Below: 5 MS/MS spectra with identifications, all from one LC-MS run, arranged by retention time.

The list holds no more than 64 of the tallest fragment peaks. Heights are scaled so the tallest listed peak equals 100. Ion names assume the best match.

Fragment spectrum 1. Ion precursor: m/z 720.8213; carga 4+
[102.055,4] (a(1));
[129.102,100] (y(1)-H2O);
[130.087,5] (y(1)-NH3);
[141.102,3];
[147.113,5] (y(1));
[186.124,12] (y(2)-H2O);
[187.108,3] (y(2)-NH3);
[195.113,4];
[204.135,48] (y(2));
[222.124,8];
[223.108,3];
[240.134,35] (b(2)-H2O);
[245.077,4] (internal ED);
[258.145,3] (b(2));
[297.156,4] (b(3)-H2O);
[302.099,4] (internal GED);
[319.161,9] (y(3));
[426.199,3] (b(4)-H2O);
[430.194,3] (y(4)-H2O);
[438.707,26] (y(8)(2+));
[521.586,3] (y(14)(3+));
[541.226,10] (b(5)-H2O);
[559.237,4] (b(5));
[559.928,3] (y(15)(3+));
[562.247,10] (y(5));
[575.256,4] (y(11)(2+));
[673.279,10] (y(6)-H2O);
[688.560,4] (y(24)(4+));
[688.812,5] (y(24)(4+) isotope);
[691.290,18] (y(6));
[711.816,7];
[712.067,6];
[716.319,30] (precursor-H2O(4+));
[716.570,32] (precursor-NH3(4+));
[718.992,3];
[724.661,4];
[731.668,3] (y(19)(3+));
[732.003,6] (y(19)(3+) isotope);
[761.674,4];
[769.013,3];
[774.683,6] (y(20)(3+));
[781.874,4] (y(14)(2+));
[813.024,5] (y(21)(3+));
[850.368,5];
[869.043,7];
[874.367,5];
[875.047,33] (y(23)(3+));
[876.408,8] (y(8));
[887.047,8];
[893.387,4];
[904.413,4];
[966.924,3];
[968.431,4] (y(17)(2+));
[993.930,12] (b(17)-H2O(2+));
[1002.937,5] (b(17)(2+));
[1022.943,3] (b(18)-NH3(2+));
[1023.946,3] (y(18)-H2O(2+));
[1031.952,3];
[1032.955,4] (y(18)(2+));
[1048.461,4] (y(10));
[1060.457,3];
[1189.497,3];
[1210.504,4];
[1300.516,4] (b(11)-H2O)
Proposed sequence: EKGEDEKEEEDRKETGDGKENEDGK
Probability: 99%
Also possible: none

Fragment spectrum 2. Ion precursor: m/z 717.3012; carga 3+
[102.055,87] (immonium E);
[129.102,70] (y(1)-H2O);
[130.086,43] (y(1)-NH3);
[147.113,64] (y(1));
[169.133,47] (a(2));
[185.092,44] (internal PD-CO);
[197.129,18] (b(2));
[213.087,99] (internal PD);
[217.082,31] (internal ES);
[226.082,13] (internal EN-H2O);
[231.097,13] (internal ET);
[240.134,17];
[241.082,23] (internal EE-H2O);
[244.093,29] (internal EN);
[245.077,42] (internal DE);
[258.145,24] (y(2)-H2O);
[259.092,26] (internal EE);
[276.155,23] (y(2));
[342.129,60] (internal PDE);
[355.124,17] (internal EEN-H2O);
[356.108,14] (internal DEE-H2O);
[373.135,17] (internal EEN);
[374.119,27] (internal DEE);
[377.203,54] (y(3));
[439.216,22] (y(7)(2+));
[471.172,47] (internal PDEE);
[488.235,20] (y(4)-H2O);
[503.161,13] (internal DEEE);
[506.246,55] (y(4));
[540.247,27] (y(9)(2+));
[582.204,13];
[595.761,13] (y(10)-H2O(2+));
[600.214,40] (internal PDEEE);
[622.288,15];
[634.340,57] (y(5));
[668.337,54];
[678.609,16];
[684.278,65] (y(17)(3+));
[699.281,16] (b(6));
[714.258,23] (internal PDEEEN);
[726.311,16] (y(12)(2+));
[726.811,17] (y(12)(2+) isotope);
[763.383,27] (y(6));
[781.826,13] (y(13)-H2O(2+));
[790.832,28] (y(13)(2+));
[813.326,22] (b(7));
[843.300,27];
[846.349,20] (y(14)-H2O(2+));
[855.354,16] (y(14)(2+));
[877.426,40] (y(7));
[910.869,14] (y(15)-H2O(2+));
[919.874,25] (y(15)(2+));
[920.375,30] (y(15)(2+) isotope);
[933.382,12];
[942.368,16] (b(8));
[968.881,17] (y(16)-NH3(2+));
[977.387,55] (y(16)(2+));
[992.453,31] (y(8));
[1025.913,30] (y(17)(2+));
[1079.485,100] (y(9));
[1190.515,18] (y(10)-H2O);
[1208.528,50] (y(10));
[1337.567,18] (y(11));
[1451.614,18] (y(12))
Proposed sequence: VPDEEENEESDNEKETEK
Probability: 99%
Also possible: none

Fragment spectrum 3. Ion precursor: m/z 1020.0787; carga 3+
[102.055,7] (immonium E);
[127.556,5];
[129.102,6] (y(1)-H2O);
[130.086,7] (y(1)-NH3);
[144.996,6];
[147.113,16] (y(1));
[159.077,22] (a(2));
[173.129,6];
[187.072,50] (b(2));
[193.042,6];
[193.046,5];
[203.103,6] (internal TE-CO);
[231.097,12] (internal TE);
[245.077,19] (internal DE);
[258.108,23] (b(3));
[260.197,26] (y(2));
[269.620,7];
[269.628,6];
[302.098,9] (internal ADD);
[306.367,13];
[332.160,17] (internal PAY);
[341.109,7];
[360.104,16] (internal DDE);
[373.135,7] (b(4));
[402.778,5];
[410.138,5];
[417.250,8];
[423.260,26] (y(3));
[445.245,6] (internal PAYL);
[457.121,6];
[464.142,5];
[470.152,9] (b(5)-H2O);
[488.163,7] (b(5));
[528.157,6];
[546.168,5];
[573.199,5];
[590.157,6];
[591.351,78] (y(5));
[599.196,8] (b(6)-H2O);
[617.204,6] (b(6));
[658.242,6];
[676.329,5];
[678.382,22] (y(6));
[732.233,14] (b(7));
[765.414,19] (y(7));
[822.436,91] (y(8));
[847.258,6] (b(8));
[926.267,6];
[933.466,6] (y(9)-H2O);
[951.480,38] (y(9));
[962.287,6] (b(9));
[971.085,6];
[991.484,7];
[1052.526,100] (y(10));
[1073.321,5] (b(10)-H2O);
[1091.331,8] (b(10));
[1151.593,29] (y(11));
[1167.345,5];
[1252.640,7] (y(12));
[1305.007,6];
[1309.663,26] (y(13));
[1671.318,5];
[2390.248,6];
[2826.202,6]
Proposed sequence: GEADDEDDDEDGQDNQGTVTEGSSPAYLK picked at isotope +1
Probability: 90%
Also possible: none

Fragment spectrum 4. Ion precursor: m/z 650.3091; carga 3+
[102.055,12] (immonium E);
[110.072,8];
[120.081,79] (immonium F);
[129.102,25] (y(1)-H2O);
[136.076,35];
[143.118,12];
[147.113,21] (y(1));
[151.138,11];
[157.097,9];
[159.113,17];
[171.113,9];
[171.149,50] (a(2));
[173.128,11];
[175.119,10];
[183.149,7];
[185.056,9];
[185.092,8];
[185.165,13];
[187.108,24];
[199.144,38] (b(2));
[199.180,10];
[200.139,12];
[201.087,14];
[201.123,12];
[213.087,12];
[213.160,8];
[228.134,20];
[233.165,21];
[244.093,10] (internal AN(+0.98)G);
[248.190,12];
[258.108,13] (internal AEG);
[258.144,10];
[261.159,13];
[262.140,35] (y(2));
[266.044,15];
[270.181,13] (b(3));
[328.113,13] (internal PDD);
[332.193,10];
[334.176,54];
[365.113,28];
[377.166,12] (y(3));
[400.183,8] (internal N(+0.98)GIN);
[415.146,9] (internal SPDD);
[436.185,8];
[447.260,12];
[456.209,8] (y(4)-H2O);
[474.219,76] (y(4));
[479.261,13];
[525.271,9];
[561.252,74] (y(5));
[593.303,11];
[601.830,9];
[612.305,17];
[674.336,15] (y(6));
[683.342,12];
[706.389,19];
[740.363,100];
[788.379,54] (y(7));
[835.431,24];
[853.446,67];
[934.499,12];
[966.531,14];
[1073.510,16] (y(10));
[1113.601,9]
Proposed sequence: VVAEGFDSAN(+0.98)GINISPDDK
Probability: 99%
Also possible: none

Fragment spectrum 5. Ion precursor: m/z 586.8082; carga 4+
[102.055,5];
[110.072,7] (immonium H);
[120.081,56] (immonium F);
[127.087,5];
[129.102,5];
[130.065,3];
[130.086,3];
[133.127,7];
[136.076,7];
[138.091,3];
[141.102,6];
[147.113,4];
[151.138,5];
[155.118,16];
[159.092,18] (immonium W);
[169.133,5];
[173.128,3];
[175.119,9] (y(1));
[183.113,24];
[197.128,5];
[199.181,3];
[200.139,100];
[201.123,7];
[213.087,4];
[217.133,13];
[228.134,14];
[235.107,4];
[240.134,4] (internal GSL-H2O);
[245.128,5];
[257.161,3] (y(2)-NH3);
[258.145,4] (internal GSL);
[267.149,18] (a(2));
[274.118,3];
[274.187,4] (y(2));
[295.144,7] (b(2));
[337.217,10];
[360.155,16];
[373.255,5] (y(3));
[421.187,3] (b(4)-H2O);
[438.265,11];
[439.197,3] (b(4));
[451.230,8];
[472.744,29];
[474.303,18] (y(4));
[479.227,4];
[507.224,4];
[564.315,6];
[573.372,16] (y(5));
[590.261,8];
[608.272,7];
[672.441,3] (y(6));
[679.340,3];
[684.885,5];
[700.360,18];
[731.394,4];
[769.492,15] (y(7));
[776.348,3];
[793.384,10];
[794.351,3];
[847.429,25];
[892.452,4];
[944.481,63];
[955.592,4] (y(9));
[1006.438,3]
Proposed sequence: FFGSLPDSWASGHSVPVVTVVR
Probability: 90%
Also possible: none

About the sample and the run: Sample from Homo sapiens. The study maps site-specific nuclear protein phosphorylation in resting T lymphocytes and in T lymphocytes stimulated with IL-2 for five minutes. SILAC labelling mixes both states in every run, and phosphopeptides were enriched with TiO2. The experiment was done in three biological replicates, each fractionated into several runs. Recorded for this sample: material: T lymphocyte nuclei; silac mix: resting vs IL-2 stimulated 5 min. Proteins were subjected to digestion with trypsin. Note that fragmentation was by HCD.